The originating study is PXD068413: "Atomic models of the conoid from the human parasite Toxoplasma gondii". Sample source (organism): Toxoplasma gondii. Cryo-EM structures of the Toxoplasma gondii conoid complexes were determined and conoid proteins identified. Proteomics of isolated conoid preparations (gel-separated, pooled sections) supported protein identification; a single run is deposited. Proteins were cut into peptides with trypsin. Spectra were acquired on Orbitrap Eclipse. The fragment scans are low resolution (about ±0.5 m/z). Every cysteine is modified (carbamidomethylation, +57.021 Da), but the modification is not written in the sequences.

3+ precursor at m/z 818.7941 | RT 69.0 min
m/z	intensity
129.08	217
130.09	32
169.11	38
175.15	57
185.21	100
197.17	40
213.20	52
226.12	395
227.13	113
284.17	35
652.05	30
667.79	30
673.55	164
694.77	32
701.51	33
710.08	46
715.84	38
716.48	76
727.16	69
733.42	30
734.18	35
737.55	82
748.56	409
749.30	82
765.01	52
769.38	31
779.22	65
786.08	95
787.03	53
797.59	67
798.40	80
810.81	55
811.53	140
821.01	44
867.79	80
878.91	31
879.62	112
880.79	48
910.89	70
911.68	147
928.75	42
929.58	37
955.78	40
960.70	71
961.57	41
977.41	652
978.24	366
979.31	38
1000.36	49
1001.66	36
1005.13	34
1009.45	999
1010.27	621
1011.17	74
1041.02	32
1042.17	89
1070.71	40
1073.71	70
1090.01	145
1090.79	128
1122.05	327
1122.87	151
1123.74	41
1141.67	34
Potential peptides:
1. VLPKPVSIFAYAM[+15.9949]QRPAPTPVR | secure
Modifications: oxidation on M13
Molecular formula: C114H184N30O28S
Theoretical neutral mass: 2453.3617 Da
Precursor mass error: -0.5 ppm
Explained intensity: 31%
Bonds covered: 7 of 21
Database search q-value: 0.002
Precursor neutral mass: 2453.360 Da
Assignments:
mz,ion
175.15,y1
185.21,a2
213.20,b2
737.55,y7 or y13(2+)
748.56,y20(3+)
786.08,y21(3+)
867.79,y15(2+)
910.89,y16(2+)
960.70,y17(2+)
1009.45,y18(2+)
1122.05,y20(2+)